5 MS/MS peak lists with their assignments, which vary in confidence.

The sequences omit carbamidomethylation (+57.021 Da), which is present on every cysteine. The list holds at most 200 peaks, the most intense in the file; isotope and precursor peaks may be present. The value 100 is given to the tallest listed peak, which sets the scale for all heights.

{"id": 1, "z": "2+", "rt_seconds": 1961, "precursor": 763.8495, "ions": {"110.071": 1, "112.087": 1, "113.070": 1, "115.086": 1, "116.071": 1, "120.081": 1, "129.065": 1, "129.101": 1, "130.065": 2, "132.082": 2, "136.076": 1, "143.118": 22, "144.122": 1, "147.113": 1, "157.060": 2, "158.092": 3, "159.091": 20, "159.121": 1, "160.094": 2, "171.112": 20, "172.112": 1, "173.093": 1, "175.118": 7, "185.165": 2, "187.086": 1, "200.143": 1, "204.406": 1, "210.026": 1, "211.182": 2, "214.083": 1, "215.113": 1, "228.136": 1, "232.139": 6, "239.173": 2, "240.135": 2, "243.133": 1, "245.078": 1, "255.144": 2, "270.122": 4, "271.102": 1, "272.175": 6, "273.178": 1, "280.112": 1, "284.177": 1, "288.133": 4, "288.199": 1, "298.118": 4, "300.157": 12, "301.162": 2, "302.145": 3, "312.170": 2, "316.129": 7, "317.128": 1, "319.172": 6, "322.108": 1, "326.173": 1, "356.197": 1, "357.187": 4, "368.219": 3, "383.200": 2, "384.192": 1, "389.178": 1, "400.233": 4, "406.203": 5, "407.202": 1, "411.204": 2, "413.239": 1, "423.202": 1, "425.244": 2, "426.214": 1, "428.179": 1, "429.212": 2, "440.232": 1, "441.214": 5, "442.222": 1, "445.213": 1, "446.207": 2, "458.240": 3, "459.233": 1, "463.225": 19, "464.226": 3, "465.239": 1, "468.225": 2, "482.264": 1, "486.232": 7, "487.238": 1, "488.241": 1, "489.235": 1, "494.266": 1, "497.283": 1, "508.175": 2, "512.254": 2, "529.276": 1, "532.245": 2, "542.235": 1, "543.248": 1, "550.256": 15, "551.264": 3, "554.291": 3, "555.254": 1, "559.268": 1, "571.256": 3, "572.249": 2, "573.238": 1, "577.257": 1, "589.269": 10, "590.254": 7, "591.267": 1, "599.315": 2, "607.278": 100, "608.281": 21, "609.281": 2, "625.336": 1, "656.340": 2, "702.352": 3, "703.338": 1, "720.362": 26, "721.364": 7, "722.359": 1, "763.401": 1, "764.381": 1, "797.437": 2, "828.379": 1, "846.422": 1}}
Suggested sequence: EN(+0.98)GVFEEISNSSGR with an M+1 precursor
Est. probability: 0.30
Also possible: ENGVFEEISNSSGR with an M+2 precursor (0.15); something else (0.55)
Observed mass: 1525.684 Da (M+1 peak)
What each peak is, assuming the first: 112.09 = imm. R-17 | 120.08 = imm. F | 158.09 = y1-17 | 175.12 = y1 | 215.11 = y2-17 | 232.14 = y2 | 243.13 = int. EI | 245.08 = b2 | 301.16 = y3-18 | 302.15 = y3-17 | 319.17 = y3 | 389.18 = y4-17 | 406.20 = y4 | 589.27 = y6-18 | 590.25 = y6-17 | 607.28 = y6 | 608.28 = y6 isotope | 609.28 = y6 2nd isotope | 702.35 = y7-18 | 703.34 = y7-17 | 720.36 = y7 | 721.36 = y7 isotope

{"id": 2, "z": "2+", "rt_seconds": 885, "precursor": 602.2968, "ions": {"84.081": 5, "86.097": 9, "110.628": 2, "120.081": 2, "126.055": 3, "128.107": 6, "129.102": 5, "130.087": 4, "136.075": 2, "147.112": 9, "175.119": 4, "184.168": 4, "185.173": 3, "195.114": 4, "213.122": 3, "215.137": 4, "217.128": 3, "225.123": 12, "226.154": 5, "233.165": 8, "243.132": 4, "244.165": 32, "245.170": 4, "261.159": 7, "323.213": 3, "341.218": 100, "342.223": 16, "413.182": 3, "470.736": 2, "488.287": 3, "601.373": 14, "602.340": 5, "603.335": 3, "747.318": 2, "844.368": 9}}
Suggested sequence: unassigned
Observed mass: 1202.579 Da

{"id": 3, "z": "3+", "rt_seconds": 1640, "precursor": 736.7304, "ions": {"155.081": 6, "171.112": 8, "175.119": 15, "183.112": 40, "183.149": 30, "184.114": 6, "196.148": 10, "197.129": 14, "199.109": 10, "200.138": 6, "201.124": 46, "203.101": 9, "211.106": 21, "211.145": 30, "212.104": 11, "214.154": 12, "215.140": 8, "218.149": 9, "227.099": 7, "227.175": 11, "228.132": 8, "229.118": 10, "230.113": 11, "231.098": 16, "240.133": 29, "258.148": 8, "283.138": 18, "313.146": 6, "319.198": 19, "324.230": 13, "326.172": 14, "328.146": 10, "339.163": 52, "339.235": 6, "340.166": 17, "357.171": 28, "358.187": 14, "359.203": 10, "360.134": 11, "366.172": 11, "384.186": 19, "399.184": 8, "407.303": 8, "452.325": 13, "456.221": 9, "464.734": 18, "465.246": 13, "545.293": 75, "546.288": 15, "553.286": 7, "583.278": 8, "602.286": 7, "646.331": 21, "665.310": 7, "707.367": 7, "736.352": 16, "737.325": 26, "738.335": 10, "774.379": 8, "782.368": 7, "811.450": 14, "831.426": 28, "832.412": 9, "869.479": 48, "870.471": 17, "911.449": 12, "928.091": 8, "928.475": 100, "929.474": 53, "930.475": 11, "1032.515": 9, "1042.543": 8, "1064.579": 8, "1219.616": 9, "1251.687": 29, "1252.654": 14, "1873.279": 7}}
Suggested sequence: EVQITEEKPLLPGQTPETAK
Est. probability: 0.90
Formula: C97H162N24O34 | Precursor error: +0.4 ppm | Observed mass: 2207.169 Da
What each peak is: 155.08 = int. PG | 183.15 = int. PL-28 | 200.14 = y2-18 | 201.12 = a2 | 203.10 = int. TE-28 | 211.11 = b2-18 | 211.15 = int. PL | 212.10 = int. QT-18 | 218.15 = y2 | 227.10 = int. PE | 227.18 = int. LL | 228.13 = int. VQ | 229.12 = b2 | 230.11 = int. QT | 231.10 = int. TE | 283.14 = int. PGQ | 319.20 = y3 | 328.15 = int. TPE | 339.16 = b3-18 | 339.24 = int. KPL | 340.17 = b3-18 isotope | 357.17 = b3 | 384.19 = int. PGQT | 399.18 = int. PETA | 456.22 = y9-17^2 | 464.73 = y9^2 | 545.29 = y5 | 553.29 = b5-18 | 646.33 = y6 | 831.43 = y8 | 911.45 = y9-17 | 928.48 = y9 | 929.47 = y9 isotope | 930.48 = y9 2nd isotope | 1251.69 = y12

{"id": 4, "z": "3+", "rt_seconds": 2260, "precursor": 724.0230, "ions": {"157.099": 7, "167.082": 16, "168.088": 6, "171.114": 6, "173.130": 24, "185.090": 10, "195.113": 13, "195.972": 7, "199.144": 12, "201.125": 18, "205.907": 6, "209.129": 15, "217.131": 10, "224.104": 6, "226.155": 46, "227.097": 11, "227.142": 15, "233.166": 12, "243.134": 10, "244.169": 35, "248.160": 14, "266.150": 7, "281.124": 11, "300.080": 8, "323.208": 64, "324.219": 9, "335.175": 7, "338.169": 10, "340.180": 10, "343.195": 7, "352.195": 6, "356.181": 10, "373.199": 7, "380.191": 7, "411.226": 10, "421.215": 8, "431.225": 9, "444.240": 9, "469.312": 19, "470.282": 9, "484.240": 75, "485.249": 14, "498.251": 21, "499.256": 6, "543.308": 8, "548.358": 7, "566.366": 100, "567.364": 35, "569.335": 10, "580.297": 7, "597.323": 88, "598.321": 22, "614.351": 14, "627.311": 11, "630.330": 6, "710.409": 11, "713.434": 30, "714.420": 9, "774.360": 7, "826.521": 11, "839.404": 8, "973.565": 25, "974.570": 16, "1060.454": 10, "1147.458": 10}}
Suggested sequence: (+26.02)-VTEQLIEAISNGDFESYTK
Est. probability: 0.90
Precursor error: -0.3 ppm | Protein: Calcium/calmodulin-dependent protein kinase type II subunit alpha (Camk2a, P11798) | Observed mass: 2169.047 Da
What each peak is: 199.14 = a2 | 209.13 = b2-18 | 227.14 = b2 | 248.16 = y2 | 338.17 = b3-18 | 356.18 = b3 | 411.23 = y3 | 484.24 = b4 | 498.25 = y4 | 499.26 = y4 isotope | 580.30 = b5-17 | 597.32 = b5 | 598.32 = b5 isotope | 710.41 = b6 | 774.36 = y6 | 1060.45 = y9

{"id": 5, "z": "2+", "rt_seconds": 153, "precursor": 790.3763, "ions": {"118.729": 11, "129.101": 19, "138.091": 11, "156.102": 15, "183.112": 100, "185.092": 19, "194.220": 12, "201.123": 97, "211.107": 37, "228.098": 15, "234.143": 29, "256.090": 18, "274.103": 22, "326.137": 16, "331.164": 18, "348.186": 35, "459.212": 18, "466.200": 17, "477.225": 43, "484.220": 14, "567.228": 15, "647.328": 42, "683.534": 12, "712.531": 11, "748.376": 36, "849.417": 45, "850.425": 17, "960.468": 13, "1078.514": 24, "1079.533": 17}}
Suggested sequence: EVDGTTQTTGIENSK
Est. probability: 0.90
Formula: C63H106N18O29 | Precursor error: +0.5 ppm | Observed mass: 1578.738 Da
What each peak is: 129.10 = y1-18 | 201.12 = a2 | 211.11 = b2-18 | 234.14 = y2 | 326.14 = b3-18 | 331.16 = y3-17 | 348.19 = y3 | 459.21 = y4-18 | 477.23 = y4 | 647.33 = y6 | 748.38 = y7 | 849.42 = y8 | 850.43 = y8 isotope | 960.47 = y9-17 | 1078.51 = y10

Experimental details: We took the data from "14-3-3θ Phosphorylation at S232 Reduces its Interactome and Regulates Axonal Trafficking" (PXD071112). Species of origin: Mus musculus. Protease used: trypsin. Mass spectrometer LTQ Orbitrap Velos, fragmentation HCD.